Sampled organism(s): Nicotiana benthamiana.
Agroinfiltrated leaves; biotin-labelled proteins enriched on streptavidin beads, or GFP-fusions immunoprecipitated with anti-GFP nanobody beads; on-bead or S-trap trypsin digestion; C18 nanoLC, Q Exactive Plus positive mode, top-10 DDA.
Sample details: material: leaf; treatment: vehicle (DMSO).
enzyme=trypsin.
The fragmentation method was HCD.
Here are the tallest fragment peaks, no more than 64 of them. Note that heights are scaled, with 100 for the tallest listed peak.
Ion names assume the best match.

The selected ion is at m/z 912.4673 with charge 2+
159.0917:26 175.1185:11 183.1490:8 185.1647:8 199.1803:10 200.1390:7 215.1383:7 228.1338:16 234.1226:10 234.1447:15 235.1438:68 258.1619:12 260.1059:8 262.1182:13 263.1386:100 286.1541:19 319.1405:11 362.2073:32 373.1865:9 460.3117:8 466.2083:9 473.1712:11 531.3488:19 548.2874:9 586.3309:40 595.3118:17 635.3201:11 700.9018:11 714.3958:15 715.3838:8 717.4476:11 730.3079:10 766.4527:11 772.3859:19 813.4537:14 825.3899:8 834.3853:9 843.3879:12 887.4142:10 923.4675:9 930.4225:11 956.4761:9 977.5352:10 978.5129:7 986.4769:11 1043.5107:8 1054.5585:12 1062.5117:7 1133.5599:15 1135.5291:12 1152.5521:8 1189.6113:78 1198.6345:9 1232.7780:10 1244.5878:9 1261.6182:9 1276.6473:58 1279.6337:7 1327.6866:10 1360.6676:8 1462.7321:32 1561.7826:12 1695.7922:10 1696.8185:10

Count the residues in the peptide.
16 residues.

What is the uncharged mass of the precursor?
1822.920 Da, calculated as (m/z − 1.00728) × 2.

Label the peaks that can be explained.
234.1447 y2, 460.3117 y4, 531.3488 y5, 717.4476 y7, 977.5352 y9, 1189.6113 y11, 595.3118 y11(2+), 1276.6473 y12, 1462.7321 y13, 1561.7826 y14, 263.1386 b2, 362.2073 b3, 548.2874 b4, 635.3201 b5, 772.3859 y14-H2O(2+), 235.1438 a2, 258.1619 internal-VW-CO, 286.1541 internal-VW, 373.1865 internal-VWS, 473.1712 internal-PDME, 159.0917 immonium W

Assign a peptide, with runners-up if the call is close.
YVVWSPDMESVALLSK
Certainty: 99%

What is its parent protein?
Coatomer subunit alpha-1-like (LOC107817576, A0AC58RYI8, Nicotiana tabacum), residues 495 to 510 (shared; other genes: 1).

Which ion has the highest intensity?
It is b2 at m/z 263.1386: the first 2 residues (YV), charge 1+.

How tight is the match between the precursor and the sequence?
Referenced to the computed m/z of 912.4660, the error is +1.4 ppm.